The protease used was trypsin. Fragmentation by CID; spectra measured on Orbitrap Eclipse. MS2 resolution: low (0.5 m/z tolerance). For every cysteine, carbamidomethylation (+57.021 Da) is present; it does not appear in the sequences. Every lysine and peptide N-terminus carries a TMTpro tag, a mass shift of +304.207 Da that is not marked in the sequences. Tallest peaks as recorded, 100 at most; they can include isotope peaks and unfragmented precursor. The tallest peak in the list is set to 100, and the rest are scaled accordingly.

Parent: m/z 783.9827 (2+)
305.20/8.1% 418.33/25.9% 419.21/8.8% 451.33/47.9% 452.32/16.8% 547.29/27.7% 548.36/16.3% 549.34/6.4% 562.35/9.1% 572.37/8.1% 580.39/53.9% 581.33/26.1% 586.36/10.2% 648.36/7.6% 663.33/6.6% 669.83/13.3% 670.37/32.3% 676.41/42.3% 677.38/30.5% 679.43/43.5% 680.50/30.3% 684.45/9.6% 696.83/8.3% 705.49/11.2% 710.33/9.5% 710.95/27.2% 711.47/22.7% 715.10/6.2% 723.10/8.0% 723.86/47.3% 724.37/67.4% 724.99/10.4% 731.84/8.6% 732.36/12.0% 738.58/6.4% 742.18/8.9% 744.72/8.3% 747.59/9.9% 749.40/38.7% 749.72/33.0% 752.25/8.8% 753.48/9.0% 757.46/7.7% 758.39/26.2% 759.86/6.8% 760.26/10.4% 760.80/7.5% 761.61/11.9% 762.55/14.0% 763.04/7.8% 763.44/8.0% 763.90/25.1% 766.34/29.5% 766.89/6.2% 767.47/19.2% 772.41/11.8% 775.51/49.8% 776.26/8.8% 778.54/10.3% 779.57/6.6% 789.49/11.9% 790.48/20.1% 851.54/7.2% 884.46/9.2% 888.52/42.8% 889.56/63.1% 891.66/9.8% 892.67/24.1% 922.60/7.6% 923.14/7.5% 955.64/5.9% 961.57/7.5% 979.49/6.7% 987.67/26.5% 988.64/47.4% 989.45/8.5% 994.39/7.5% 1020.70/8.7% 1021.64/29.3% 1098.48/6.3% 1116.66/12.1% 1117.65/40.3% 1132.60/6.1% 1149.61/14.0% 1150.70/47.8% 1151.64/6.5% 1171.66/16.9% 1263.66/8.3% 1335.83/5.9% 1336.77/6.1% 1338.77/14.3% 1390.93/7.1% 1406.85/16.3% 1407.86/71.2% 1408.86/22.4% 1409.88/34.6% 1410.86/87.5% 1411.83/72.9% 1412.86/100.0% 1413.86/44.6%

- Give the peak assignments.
  418.33: b1
419.21: b1 M+1
451.33: y1
452.32: y1 M+1
547.29: b2
562.35: y2-H2O
580.39: y2
581.33: y2 M+1
648.36: a3
676.41: b3
679.43: y3
778.54: y4
779.57: y4 M+1
789.49: b4
888.52: b5
891.66: y5
987.67: b6
1020.70: y6
1116.66: b7
1132.60: y7-NH3
1149.61: y7

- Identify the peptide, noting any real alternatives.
  LEEIVVEK
Certainty: confident, 99%

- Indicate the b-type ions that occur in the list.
  b1, b2, b3, b4, b5, b6 and b7.